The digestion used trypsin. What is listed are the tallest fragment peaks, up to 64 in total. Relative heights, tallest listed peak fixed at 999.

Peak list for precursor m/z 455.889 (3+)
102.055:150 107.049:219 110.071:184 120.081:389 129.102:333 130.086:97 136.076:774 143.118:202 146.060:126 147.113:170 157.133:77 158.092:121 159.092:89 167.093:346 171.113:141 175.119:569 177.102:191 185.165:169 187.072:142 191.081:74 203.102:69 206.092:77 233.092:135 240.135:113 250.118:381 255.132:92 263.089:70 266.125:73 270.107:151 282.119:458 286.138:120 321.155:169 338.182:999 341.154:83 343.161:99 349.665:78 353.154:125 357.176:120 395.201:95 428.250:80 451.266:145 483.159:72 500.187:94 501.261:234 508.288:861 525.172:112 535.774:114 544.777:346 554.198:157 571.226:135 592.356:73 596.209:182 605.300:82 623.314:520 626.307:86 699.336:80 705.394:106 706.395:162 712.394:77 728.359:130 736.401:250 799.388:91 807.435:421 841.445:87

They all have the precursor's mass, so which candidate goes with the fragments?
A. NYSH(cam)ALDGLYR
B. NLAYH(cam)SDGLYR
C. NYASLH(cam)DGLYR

The answer is A.

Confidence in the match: very likely, 90%
Fragment annotation:
imm H	110.07
imm Y	136.08
internal GL-CO	143.12
y1-NH3	158.09
internal GL	171.11
y1	175.12
a2	250.12
internal H(cam)A	266.13
internal SH(cam)	282.12
internal LDG	286.14
y2-NH3	321.16
y2	338.18
internal SH(cam)A	353.15
internal ALDG	357.18
y3	451.27
y8^2	501.26
y4	508.29
y9-H2O^2	535.77
y9^2	544.78
y5-H2O	605.30
y5	623.31
y10^2	626.31
y6	736.40
y7	807.44